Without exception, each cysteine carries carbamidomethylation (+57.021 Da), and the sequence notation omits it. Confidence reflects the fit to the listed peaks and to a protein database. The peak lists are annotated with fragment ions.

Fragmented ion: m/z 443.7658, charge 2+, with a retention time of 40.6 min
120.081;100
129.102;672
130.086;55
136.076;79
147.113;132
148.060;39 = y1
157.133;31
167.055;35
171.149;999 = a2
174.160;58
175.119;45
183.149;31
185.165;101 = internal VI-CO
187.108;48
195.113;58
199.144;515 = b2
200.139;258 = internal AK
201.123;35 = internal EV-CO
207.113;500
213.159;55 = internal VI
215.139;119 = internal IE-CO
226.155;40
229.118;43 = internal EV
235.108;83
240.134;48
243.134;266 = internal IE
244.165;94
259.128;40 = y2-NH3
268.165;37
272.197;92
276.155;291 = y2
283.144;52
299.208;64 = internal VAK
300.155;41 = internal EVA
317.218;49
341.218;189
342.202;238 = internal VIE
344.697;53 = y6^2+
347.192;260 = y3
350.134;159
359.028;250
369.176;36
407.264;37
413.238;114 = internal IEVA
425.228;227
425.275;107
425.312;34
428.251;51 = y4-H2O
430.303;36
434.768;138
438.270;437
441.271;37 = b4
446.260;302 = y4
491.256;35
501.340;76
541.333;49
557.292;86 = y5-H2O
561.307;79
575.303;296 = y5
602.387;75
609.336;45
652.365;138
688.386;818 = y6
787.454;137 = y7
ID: VVIEVAKE
P(correct): 99%
Chemical formula: C40H71N9O13
Calculated monoisotopic mass: 885.5171 Da
Error: -0.1 ppm
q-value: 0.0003
Precursor neutral mass: 885.517 Da
Order not fixed by the main ion series: none
Probable second peptide in the scan: SFDVPPPK, charge 2, m/z 443.74; its peaks: y1 147.11, b2 235.11, y2 244.17, y3 341.22, b3 350.13, y4 438.27, y6 652.37

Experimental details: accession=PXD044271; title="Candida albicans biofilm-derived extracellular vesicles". In terms of species, the sample is from Candida albicans. Sample details: strain: SC5314; material: biofilm-derived extracellular vesicles; medium: RPMI 1640 with HEPES; time: 48 h biofilm growth. Proteins were proteolysed with trypsin. MS/MS acquired on Q Exactive HF.